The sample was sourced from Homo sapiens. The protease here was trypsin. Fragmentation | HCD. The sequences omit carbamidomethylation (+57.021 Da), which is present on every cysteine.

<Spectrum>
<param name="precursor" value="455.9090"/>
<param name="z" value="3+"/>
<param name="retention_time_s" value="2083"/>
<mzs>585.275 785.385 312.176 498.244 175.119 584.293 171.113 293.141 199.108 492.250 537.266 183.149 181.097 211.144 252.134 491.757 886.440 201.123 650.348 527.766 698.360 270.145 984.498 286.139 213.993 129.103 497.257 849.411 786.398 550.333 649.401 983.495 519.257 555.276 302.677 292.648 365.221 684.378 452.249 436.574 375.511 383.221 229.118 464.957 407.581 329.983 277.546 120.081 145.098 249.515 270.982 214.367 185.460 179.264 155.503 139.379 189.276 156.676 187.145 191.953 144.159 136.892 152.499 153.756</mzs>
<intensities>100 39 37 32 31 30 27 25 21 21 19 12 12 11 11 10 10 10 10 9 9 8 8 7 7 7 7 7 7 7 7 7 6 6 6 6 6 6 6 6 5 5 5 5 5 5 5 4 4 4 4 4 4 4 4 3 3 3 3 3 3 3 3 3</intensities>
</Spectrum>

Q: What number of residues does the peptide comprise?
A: Residue count: 13.

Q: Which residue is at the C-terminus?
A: R = arginine.

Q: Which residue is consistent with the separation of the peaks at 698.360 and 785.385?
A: The gap comes to 87.025. The residue that fits is serine (S), residue mass 87.032.

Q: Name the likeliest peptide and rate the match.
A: LPTAPTSLSGQ(+0.98)HR - 99%

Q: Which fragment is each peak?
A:
ion	m/z
y5+	585.275
y7+	785.385
y2+	312.176
y4+	498.244
y1+	175.119
internal-PT-CO	171.113
y5++	293.141
internal-PT	199.108
y9++	492.250
a2+	183.149
internal-PT-H2O	181.097
b2+	211.144
internal-PTA-H2O	252.134
y8+	886.440
internal-SL	201.123
b7-H2O+	650.348
y10++	527.766
y6+	698.360
internal-PTA	270.145
y9+ isotope	984.498
internal-PTS	286.139
y9+	983.495
y10-NH3++	519.257
internal-PTAPTS	555.276
b4-H2O+	365.221

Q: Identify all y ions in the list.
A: y1, y2, y4, y5, y6, y7, y8, y9 and y10.

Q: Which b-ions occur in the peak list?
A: b2.